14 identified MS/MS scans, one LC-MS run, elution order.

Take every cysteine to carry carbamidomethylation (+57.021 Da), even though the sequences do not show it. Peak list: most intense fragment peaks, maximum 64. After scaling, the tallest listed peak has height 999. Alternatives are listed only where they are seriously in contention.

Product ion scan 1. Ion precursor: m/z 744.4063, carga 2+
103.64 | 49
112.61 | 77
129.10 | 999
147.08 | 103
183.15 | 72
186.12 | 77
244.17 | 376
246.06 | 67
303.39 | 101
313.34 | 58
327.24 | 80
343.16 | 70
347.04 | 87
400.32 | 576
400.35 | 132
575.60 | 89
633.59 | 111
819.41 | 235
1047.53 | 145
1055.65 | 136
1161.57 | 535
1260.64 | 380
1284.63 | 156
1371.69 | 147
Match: KVVNEVSESSGKPK
Probability correct: 0.90
Also possible: nothing close
Modified residues: none
Calculated mass: 1486.7991 Da
Peak assignments:
244.17 y2+
819.41 y8+
1047.53 y10+
1161.57 y11+
1260.64 y12+
327.24 b3+
129.10 y1-H2O+
343.16 internal VNE

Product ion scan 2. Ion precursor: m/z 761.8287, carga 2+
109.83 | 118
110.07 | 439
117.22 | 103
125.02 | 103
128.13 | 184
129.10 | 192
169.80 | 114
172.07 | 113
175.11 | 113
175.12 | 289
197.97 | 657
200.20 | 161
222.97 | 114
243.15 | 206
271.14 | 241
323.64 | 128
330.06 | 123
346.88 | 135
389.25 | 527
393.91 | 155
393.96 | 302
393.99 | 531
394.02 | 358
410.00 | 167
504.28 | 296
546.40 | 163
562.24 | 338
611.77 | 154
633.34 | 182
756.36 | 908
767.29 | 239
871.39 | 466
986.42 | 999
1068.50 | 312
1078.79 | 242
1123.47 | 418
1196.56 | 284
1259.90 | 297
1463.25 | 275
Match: GGGVEHDDHDDITR
Probability correct: 0.99
Also possible: nothing close
Modified residues: none
Calculated mass: 1521.6444 Da
Peak assignments:
175.12 y1+
389.25 y3+
504.28 y4+
756.36 y6+
871.39 y7+
986.42 y8+
1123.47 y9+
562.24 y9++
172.07 b3+
271.14 b4+
767.29 b8+
243.15 a4+
110.07 H immonium

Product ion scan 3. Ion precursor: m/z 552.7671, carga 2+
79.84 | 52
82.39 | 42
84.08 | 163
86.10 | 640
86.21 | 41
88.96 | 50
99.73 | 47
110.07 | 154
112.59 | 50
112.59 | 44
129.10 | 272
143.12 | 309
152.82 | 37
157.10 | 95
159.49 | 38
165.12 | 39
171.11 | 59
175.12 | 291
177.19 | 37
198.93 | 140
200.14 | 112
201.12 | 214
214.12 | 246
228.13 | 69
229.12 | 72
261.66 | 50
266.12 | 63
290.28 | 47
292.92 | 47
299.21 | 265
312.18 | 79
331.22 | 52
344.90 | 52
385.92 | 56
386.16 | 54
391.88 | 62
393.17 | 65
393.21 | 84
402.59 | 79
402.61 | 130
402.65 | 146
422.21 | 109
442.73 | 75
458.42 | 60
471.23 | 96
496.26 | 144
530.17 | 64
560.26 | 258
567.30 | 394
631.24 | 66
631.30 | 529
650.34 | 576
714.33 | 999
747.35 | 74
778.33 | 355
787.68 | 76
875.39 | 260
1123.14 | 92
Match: VGGIM(+15.99)ATM(+15.99)HR
Probability correct: 0.99
Also possible: nothing close
Modified residues: oxidation on M5 and oxidation on M8
Calculated mass: 1103.5216 Da
Peak assignments:
175.12 y1+
312.18 y2+
560.26 y4+
631.30 y5+
778.33 y6+
157.10 b2+
214.12 b3+
496.26 y4-CH4SO+
567.30 y5-CH4SO+
714.33 y6-CH4SO+
129.10 a2+
228.13 internal GGI
86.10 L/I immonium
110.07 H immonium

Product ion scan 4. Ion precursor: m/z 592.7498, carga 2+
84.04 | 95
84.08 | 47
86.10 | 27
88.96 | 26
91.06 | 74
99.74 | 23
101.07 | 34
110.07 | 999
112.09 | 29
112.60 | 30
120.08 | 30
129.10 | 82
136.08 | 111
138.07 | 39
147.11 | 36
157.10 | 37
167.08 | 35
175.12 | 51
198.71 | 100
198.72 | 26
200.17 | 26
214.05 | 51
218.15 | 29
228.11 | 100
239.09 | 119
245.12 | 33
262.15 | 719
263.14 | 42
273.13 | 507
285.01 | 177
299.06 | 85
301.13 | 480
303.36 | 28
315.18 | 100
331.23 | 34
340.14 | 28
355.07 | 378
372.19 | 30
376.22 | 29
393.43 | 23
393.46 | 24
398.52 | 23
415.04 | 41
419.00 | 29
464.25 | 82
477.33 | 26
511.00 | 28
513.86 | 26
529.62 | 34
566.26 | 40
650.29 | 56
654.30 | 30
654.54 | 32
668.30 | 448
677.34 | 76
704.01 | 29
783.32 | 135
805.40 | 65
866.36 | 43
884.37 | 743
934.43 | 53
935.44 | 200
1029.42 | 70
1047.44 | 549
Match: HYTDGSFDSR
Probability correct: 0.99
Also possible: nothing close
Modified residues: none
Calculated mass: 1183.4894 Da
Peak assignments:
175.12 y1+
262.15 y2+
668.30 y6+
783.32 y7+
884.37 y8+
1047.44 y9+
301.13 b2+
245.12 y2-NH3+
650.29 y6-H2O+
866.36 y8-H2O+
1029.42 y9-H2O+
273.13 a2+
110.07 H immonium
112.09 R-NH3 immonium
120.08 F immonium
136.08 Y immonium

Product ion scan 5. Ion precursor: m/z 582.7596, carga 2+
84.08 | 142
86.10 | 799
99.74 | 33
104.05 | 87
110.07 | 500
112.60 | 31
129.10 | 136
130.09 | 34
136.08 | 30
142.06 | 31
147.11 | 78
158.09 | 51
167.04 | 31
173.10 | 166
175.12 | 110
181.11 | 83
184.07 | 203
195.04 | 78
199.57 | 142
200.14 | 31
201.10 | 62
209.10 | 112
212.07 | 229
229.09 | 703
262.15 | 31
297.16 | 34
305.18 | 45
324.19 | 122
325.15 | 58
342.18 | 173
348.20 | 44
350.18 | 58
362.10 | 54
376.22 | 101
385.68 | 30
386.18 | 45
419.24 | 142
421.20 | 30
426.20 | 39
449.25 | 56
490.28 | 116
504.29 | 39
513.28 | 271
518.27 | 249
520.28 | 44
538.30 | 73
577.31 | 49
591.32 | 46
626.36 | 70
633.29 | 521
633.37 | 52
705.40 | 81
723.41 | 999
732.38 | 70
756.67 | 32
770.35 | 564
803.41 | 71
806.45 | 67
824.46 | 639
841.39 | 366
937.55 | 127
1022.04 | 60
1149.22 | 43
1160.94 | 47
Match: MDDAGHYTVR
Probability correct: 0.90
Also possible: nothing close
Modified residues: none
Calculated mass: 1163.5030 Da
Peak assignments:
175.12 y1+
538.30 y4+
732.38 y6+
803.41 y7+
362.10 b3+
158.09 y1-NH3+
520.28 y4-H2O+
104.05 M immonium
110.07 H immonium
136.08 Y immonium
Likely interfering peptide: NNITPLHAASK, charge 2, m/z 583.32; its peaks: y1+ 147.11, b2+ 229.09, y3+ 305.18, b3+ 342.18, y4+ 376.22, y5+ 513.28, y6+ 626.36, y7+ 723.41, y8+ 824.46, y9+ 937.55

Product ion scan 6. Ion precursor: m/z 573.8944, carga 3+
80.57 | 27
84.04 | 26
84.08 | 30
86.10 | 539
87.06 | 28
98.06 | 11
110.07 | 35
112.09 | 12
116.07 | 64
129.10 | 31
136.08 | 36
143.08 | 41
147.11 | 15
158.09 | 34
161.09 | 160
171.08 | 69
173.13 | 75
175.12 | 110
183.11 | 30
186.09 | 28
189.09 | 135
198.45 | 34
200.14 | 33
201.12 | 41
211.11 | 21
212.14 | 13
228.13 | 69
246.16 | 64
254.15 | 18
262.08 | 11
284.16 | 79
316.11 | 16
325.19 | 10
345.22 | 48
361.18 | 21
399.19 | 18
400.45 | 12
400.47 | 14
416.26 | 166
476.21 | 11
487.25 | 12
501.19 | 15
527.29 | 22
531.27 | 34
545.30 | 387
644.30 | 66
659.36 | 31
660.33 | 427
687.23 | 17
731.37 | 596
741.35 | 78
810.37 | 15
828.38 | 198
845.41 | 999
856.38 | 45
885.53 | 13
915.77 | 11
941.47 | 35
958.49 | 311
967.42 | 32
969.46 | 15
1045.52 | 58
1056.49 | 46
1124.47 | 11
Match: CEMEHYEPPADEGR
Probability correct: 0.90
Also possible: nothing close
Modified residues: only the fixed ones
Calculated mass: 1718.6665 Da
Peak assignments:
175.12 y1+
361.18 y3+
476.21 y4+
644.30 y6+
741.35 y7+
687.23 b5+
158.09 y1-NH3+
262.08 a2+
84.04 E-H2O immonium
110.07 H immonium
112.09 R-NH3 immonium
136.08 Y immonium

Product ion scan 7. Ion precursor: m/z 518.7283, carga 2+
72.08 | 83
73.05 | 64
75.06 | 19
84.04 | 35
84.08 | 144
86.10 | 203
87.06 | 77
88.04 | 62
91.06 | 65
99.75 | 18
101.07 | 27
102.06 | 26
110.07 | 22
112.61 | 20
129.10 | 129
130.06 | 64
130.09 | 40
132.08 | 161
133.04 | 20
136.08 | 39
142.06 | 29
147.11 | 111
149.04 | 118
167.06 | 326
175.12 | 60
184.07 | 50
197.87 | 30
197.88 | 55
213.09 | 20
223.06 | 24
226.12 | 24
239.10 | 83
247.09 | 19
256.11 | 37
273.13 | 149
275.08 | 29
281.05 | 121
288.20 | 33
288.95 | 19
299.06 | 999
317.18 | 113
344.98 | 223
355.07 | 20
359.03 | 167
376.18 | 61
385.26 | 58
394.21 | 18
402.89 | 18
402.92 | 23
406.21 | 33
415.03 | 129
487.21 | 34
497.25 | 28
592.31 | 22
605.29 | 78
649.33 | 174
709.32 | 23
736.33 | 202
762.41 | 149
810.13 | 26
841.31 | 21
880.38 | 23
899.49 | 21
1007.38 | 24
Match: NWMTQNDK
Probability correct: 0.90
Also possible: nothing close
Modified residues: none
Calculated mass: 1035.4444 Da
Peak assignments:
147.11 y1+
376.18 y3+
605.29 y5+
736.33 y6+
129.10 y1-H2O+
130.09 y1-NH3+
487.21 y4-NH3+
87.06 a1+
273.13 a2+
84.04 Q-NH3 immonium
84.08 K-NH3 immonium
88.04 D immonium
101.07 Q immonium

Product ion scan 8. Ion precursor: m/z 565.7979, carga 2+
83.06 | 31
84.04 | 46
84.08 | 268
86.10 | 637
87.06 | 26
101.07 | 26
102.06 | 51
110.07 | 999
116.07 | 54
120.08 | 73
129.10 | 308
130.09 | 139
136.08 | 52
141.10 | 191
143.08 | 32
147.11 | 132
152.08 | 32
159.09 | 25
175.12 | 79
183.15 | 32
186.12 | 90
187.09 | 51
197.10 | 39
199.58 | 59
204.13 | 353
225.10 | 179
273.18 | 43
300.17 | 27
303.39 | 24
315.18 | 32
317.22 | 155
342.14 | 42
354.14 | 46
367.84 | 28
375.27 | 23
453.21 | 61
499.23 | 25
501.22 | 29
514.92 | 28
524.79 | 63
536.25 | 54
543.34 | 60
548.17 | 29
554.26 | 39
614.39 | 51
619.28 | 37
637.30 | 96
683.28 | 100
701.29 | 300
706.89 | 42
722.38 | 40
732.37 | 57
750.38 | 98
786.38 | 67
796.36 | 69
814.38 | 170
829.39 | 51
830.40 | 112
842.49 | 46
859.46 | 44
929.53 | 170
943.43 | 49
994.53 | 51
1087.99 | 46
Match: HSEVTM(+15.99)ILGK
Probability correct: 0.99
Also possible: nothing close
Modified residues: oxidation on M6
Calculated mass: 1129.5801 Da
Peak assignments:
147.11 y1+
204.13 y2+
317.22 y3+
225.10 b2+
354.14 b3+
453.21 b4+
554.26 b5+
701.29 b6+
814.38 b7+
129.10 y1-H2O+
130.09 y1-NH3+
186.12 y2-H2O+
614.39 y6-CH4SO+
842.49 y8-CH4SO+
929.53 y9-CH4SO+
536.25 b5-H2O+
637.30 b6-CH4SO+
683.28 b6-H2O+
342.14 b6-H2O++
750.38 b7-CH4SO+
796.36 b7-H2O+
197.10 a2+
786.38 a7+
84.04 E-H2O immonium
84.08 K-NH3 immonium
86.10 L/I immonium
102.06 E immonium
110.07 H immonium

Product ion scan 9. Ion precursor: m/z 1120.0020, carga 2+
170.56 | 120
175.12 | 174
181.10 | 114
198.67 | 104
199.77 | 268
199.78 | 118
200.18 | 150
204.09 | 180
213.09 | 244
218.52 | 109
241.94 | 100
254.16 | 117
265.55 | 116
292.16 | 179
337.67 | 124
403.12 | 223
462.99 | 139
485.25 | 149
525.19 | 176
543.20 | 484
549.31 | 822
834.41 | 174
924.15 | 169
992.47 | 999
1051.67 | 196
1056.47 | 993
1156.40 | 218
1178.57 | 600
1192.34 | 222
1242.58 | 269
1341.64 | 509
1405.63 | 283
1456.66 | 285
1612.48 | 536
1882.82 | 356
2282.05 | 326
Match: YKPDTNDYSVSAM(+15.99)SDFVQR
Probability correct: 0.90
Also possible: nothing close
Modified residues: oxidation on M13
Calculated mass: 2237.9899 Da
Peak assignments:
175.12 y1+
549.31 y4+
1056.47 y9+
1242.58 y11+
1405.63 y12+
292.16 b2+
834.41 y7-CH4SO+
992.47 y9-CH4SO+
1178.57 y11-CH4SO+
1341.64 y12-CH4SO+
543.20 internal PDTND

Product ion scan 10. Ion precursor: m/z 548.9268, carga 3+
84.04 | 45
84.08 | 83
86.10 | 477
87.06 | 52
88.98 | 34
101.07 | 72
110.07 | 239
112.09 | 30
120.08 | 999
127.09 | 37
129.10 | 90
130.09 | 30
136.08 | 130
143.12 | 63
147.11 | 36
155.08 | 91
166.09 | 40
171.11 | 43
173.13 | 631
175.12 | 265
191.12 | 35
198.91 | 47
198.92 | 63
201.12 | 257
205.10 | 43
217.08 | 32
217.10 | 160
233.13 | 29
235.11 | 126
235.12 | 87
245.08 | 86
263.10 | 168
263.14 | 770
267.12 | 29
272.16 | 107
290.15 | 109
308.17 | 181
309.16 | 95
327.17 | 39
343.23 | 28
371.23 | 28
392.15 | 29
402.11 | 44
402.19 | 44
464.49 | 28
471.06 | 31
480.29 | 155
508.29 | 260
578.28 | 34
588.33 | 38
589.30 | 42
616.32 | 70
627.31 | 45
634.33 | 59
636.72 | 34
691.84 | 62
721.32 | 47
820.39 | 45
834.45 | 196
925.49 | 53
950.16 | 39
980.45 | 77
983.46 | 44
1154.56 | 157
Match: FDEVGPYVYREDR
Probability correct: 0.90
Also possible: nothing close
Modified residues: none
Calculated mass: 1643.7580 Da
Peak assignments:
175.12 y1+
290.15 y2+
1154.56 y9+
627.31 y10++
691.84 y11++
263.10 b2+
392.15 b3+
721.32 y5-NH3+
820.39 y6-NH3+
983.46 y7-NH3+
235.11 a2+
84.04 E-H2O immonium
112.09 R-NH3 immonium
120.08 F immonium
136.08 Y immonium

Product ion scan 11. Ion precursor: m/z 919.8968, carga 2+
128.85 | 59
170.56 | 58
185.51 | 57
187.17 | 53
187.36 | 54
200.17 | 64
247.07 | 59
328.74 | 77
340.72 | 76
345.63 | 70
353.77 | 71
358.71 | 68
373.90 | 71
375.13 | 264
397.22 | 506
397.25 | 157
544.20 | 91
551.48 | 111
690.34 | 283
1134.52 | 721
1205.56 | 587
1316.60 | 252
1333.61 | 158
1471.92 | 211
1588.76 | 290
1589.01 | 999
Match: MDQMQASDELSEAEVR
Probability correct: 0.90
Also possible: nothing close
Modified residues: none
Calculated mass: 1837.7822 Da
Peak assignments:
690.34 y6+
1134.52 y10+
1205.56 y11+
1333.61 y12+
247.07 b2+
375.13 b3+
1316.60 y12-NH3+

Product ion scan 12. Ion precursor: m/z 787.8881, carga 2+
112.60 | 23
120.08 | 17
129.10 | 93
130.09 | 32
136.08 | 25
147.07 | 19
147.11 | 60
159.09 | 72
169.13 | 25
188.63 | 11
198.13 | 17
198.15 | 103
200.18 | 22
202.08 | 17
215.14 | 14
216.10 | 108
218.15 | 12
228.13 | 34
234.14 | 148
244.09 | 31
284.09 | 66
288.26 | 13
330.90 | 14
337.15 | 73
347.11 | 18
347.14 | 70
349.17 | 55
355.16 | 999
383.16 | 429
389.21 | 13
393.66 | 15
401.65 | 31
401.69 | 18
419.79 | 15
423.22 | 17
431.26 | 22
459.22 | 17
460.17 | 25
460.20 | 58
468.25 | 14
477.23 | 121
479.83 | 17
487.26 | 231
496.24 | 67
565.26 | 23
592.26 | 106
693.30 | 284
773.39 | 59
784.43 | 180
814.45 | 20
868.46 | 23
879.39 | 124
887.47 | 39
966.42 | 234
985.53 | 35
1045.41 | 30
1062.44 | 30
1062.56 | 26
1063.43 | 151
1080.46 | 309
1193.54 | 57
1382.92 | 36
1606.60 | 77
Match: TNMAMLEPSLPGWK
Probability correct: 0.90
Also possible: nothing close
Modified residues: none
Calculated mass: 1573.7633 Da
Peak assignments:
147.11 y1+
487.26 y4+
784.43 y7+
216.10 b2+
347.14 b3+
129.10 y1-H2O+
130.09 y1-NH3+
159.09 W immonium

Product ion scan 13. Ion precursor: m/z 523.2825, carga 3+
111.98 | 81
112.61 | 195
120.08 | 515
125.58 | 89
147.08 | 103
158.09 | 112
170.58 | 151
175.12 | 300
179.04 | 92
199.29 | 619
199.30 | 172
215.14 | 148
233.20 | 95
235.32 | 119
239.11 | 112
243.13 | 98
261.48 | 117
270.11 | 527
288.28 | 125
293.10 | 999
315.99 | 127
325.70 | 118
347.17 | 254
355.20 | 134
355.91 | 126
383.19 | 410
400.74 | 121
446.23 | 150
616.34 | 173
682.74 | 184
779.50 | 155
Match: ELVPGDIVEVAVGDR
Probability correct: 0.90
Also possible: nothing close
Modified residues: none
Calculated mass: 1566.8253 Da
Peak assignments:
175.12 y1+
347.17 y3+
446.23 y4+
616.34 y6+
243.13 b2+
158.09 y1-NH3+
215.14 a2+

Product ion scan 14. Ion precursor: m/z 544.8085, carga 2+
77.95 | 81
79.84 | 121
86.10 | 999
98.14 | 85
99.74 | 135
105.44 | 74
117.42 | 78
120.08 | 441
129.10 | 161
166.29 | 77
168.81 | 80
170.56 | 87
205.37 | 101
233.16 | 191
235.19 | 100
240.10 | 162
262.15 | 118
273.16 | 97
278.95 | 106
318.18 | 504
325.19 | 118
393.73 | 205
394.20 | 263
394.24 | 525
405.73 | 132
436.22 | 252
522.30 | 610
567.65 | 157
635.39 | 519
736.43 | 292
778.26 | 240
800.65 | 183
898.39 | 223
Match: (-17.03)-QQLTLFLSR
Probability correct: 0.99
Also possible: nothing close
Modified residues: cyclisation to pyroglutamate on the N-terminus
Calculated mass: 1087.6026 Da
Peak assignments:
262.15 y2+
522.30 y4+
635.39 y5+
736.43 y6+
240.10 b2+
436.22 b4-H2O+
325.19 a3+
86.10 L/I immonium
120.08 F immonium

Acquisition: Species: Schistosoma mansoni. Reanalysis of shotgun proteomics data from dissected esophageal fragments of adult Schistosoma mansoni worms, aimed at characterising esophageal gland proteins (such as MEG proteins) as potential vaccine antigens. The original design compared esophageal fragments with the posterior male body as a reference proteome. Sample details: material: esophageal fragment of adult worm; time: adult, 45 days after mouse infection. The peptides come from proteins digested with trypsin. Data were collected on Q Exactive HF.